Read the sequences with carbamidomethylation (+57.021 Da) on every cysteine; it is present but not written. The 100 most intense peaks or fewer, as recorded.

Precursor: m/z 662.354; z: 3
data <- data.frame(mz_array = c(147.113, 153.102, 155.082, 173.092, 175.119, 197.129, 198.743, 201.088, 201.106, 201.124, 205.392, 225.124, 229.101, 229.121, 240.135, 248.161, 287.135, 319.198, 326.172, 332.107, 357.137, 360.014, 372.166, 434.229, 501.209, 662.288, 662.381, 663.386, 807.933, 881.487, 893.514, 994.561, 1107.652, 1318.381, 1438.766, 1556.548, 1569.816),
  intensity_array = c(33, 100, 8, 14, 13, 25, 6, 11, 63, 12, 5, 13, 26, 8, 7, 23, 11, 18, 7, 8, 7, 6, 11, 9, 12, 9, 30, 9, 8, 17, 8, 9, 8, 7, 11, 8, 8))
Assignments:
  147.113 y1 +K
  248.161 y2 +T
  319.198 y3 +A
  434.229 y4 +D
  229.101 b2 +PM
  201.106 a2
  287.135 internal TQG
  326.172 internal PLD
  332.107 internal TDD
Best match: PMTQGIRPLDLLTDDATK
Estimated confidence: 0.90
Elemental formula: C85H145N23O29S
Calculated monoisotopic mass: 1984.0299 Da
Matched intensity: 34%
Backbone bonds with an ion: 5 of 17
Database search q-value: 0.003
Precursor neutral mass: 1984.040 Da
Cleavage: one end was not made by the enzyme
Residues whose order the peaks leave open: P1-M2, T3-D14

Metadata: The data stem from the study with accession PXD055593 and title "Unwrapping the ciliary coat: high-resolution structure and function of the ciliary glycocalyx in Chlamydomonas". Organism: Chlamydomonas reinhardtii. Sample details: strain: M32; genotype: wild type; material: isolated cilia. The proteins had been digested by trypsin. Fragmentation: HCD; instrument: Q Exactive HF.